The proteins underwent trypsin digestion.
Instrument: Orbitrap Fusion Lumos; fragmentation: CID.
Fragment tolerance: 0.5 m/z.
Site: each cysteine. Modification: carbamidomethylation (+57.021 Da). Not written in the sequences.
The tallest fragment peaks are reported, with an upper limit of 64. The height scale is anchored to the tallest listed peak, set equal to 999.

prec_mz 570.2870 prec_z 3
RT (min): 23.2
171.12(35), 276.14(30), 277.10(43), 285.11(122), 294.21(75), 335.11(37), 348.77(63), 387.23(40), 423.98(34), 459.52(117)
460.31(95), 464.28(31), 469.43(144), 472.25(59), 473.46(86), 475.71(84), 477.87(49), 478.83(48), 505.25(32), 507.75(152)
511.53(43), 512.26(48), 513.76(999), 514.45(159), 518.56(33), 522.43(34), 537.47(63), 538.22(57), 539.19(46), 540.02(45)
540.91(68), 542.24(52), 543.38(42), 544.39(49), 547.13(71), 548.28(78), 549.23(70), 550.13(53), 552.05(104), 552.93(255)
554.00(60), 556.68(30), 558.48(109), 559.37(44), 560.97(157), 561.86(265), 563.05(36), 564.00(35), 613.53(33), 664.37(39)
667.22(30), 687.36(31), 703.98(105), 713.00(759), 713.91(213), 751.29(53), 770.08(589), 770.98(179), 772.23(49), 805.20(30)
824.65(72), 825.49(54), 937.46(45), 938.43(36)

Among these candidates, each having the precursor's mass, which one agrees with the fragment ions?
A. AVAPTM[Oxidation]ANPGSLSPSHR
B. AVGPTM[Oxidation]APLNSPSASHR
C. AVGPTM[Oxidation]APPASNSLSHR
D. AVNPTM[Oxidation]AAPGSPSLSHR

The answer is D. Matches (b and y ions) = 7 for A, 2 for B, 4 for C and 13 for D.

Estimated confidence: near certain, 99%
Fragment ions:
512.26 y4
937.46 y9
469.43 y9(2+)
664.37 y13(2+)
713.00 y14(2+)
475.71 y14(3+)
770.08 y15(2+)
513.76 y15(3+)
171.12 b2
285.11 b3
772.23 b8
294.21 y2-H2O
703.98 y14-H2O(2+)